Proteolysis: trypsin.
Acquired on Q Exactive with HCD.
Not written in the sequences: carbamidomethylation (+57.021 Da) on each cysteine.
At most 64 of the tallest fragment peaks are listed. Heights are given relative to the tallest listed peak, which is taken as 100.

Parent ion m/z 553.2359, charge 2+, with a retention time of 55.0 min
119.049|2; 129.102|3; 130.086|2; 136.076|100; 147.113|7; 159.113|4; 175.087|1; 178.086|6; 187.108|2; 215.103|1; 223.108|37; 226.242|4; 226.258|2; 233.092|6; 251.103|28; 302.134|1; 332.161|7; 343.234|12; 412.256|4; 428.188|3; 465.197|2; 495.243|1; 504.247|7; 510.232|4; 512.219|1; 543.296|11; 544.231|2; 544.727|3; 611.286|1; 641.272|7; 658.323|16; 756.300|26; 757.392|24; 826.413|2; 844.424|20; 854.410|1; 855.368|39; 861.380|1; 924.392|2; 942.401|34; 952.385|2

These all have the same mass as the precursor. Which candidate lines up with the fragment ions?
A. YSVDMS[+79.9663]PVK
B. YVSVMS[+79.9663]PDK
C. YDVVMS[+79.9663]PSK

The answer is A. b and y ions matched: 10 for A, 3 for B and 2 for C.

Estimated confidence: secure, 99%
Fragment assignments: 136.076 imm Y, 855.368 y7+, 223.108 a2+, 942.401 y8+, 251.103 b2+, 756.300 y6+, 757.392 y7-H3PO4+, 844.424 y8-H3PO4+, 658.323 y6-H3PO4+, 343.234 y3+, 543.296 y5-H3PO4+, 641.272 y5+, 147.113 y1+, 504.247 p-H3PO4++, 332.161 b3-H2O+, 233.092 b2-H2O+, 412.256 y4-H3PO4+, 159.113 int SV-CO, 510.232 y4+, 428.188 y7++, 129.102 y1-H2O+, 544.727 p-NH3++, 924.392 y8-H2O+, 187.108 int SV, 465.197 b4+, 544.231 p-H2O++, 130.086 y1-NH3+, 215.103 int VD, 302.134 int SVD, 861.380 b8-H3PO4+